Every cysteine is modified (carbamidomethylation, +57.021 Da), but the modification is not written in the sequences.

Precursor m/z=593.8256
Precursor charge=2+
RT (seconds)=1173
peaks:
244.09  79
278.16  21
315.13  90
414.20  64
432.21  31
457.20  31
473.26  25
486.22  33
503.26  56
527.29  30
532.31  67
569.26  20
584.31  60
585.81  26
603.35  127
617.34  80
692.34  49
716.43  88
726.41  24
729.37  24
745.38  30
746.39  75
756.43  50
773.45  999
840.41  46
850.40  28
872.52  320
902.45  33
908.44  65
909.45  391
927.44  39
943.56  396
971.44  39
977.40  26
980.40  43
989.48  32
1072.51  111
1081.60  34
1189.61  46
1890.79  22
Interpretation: DQAVGLASNAIK
Certainty: very strong, 99%
Mods: none | Formula: C50H87N15O18 | Theoretical neutral mass: 1185.6354 Da | Explained intensity: 71% | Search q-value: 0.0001 | Measured neutral mass: 1185.637 Da
Annotation: y5 532.31, y6 603.35, y7 716.43, y8 773.45, y9 872.52, y10 943.56, b2 244.09, b3 315.13, b4 414.20, b6 584.31, y8-NH3 756.43, b10-H2O 909.45

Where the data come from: Species of origin: Phytophthora nicotianae. Digested with trypsin. Instrument for these spectra: timsTOF Pro.